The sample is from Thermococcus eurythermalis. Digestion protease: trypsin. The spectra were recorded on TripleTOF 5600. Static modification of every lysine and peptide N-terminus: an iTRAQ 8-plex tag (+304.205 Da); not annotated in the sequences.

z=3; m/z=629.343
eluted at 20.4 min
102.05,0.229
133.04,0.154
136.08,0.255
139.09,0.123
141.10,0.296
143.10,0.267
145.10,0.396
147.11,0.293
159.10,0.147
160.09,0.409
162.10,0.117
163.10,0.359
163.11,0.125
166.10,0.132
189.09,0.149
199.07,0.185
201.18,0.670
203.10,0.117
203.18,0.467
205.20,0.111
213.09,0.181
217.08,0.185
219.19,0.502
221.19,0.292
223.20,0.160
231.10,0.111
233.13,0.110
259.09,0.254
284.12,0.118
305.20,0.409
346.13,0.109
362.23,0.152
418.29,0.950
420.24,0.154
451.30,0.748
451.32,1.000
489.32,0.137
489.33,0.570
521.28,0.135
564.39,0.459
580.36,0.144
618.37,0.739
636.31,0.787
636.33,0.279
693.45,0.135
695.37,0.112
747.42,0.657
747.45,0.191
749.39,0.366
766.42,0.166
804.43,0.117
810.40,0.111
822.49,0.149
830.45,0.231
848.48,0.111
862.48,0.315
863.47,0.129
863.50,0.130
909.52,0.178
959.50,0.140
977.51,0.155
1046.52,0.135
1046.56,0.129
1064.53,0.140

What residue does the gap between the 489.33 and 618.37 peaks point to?
The spacing of 129.04 matches glutamate (E), whose residue mass is 129.04.

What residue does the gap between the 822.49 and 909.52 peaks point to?
It works out to 87.03, which fits serine (S) (residue mass 87.03).

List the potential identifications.
* LAEETESEELK, probability 98%

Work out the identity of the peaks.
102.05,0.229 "Imm-E"
133.04,0.154 "?"
136.08,0.255 "?"
139.09,0.123 "?"
141.10,0.296 "?"
143.10,0.267 "?"
145.10,0.396 "?"
147.11,0.293 "?"
159.10,0.147 "?"
160.09,0.409 "?"
162.10,0.117 "?"
163.10,0.359 "?"
163.11,0.125 "?"
166.10,0.132 "?"
189.09,0.149 "?"
199.07,0.185 "?"
201.18,0.670 "?"
203.10,0.117 "?"
203.18,0.467 "?"
205.20,0.111 "?"
213.09,0.181 "?"
217.08,0.185 "?"
219.19,0.502 "?"
221.19,0.292 "?"
223.20,0.160 "?"
231.10,0.111 "?"
233.13,0.110 "?"
259.09,0.254 "?"
284.12,0.118 "?"
305.20,0.409 "?"
346.13,0.109 "internal ESE"
362.23,0.152 "?"
418.29,0.950 "b1+"
420.24,0.154 "?"
451.30,0.748 "?"
451.32,1.000 "y1+"
489.32,0.137 "?"
489.33,0.570 "b2+"
521.28,0.135 "?"
564.39,0.459 "?"
580.36,0.144 "?"
618.37,0.739 "b3+"
636.31,0.787 "?"
636.33,0.279 "?"
693.45,0.135 "y3+"
695.37,0.112 "?"
747.42,0.657 "b4+"
747.45,0.191 "?"
749.39,0.366 "?"
766.42,0.166 "?"
804.43,0.117 "?"
810.40,0.111 "?"
822.49,0.149 "y4+"
830.45,0.231 "b5-H2O+"
848.48,0.111 "b5+"
862.48,0.315 "?"
863.47,0.129 "?"
863.50,0.130 "?"
909.52,0.178 "y5+"
959.50,0.140 "b6-H2O+"
977.51,0.155 "b6+"
1046.52,0.135 "b7-H2O+"
1046.56,0.129 "?"
1064.53,0.140 "b7+"

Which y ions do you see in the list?
y1, y3, y4 and y5.

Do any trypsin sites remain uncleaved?
No missed sites.

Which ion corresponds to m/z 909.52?
m/z 909.52 = y5+; the last 5 residues (SEELK), charge 1+.

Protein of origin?
Rubrerythrin (TEU_02025, A0A097QRX6), residues 122 to 132.